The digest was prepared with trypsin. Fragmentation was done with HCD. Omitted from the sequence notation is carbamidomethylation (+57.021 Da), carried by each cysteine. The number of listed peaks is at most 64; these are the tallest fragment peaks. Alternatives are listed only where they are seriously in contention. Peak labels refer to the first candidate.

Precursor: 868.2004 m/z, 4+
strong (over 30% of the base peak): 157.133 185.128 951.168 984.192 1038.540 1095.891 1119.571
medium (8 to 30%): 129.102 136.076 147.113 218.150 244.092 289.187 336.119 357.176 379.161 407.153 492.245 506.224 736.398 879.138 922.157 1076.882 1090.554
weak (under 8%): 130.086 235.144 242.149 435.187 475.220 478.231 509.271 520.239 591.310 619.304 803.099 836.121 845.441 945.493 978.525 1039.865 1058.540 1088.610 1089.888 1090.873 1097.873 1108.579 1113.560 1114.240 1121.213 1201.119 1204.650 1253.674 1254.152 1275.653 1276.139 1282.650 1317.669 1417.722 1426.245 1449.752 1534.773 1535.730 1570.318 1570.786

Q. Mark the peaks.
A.
y1 +K 147.113
y2 +A 218.150
y3 +A 289.187
y5 +GY 509.271
y7 +VQ 736.398
y15++ 845.441
y20+++ 803.099
y21++ +V 1253.674
y21+++ 836.121
y22+++ +E 879.138
y23+++ +E 922.157
y24++ +S 1426.245
y24+++ 951.168
y25+++ +V 984.192
y26+++ +Y 1038.540
y27+++ +D 1076.882
y28+++ +G 1095.891
y29+++ +A 1119.571
b2 +IA 185.128
b3 +G 242.149
b4 +D 357.176
b5 +Y 520.239
b6 +V 619.304
y1-H2O 129.102
y1-NH3 130.086
y5-NH3 492.245
y9-NH3++ 475.220
y24-NH3++ 1417.722
a2 157.133
a6 591.310
AGD internal 244.092
GDY internal 336.119
AGDY internal 407.153
GDYV internal 435.187
imm. Y 136.076

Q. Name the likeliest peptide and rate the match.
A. IAGDYVSEEVWYRVIQIVINRDDVQGYAAK
Conf.: confident
Also possible: none close